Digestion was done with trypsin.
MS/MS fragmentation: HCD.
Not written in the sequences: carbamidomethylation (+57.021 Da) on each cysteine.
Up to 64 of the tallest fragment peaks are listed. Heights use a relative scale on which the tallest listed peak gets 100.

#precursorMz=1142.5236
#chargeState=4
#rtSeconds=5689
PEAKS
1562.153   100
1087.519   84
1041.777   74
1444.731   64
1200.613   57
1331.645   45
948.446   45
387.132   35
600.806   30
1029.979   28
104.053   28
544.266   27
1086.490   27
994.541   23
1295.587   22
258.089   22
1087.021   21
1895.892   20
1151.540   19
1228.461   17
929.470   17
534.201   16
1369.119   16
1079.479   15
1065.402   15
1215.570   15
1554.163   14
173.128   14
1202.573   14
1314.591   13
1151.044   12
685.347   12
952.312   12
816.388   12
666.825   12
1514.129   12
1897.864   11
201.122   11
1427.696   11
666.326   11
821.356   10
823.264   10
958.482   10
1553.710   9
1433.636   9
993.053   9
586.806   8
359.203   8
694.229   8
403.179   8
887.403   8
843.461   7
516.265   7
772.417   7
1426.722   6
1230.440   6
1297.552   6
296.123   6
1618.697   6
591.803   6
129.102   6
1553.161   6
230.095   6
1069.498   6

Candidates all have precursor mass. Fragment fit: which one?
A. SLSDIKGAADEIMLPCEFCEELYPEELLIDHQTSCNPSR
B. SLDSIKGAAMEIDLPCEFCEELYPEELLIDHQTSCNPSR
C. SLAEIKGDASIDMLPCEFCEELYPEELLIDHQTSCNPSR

Final answer: A, SLSDIKGAADEIMLPCEFCEELYPEELLIDHQTSCNPSR.

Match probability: 0.99
Fragment annotation: y3 at 359.203; y7 at 821.356; y9 at 1086.490; y11 at 1314.591; y16 at 1895.892; y16(2+) at 948.446; y17(2+) at 1029.979; y19(2+) at 1151.044; y20(2+) at 1215.570; y21(2+) at 1295.587; y22(2+) at 1369.119; y23(2+) at 1433.636; y25(2+) at 1562.153; y25(3+) at 1041.777; y26(2+) at 1618.697; y26(3+) at 1079.479; b2 at 201.122; b4 at 403.179; b5 at 516.265; b8 at 772.417; b9 at 843.461; b10 at 958.482; b11 at 1087.519; b11(2+) at 544.266; b12 at 1200.613; b12(2+) at 600.806; b13 at 1331.645; b13(2+) at 666.326; b14 at 1444.731; b19(2+) at 1069.498; y11-NH3 at 1297.552; y25-H2O(2+) at 1553.161; b12-H2O(2+) at 591.803; b14-H2O at 1426.722; a2 at 173.128; internal PC-CO at 230.095; internal PC at 258.089; internal PCE at 387.132; internal PCEF at 534.201; internal PCEFC at 694.229; Imm-M at 104.053; b13(2+) isotope at 666.825; y19(2+) isotope at 1151.540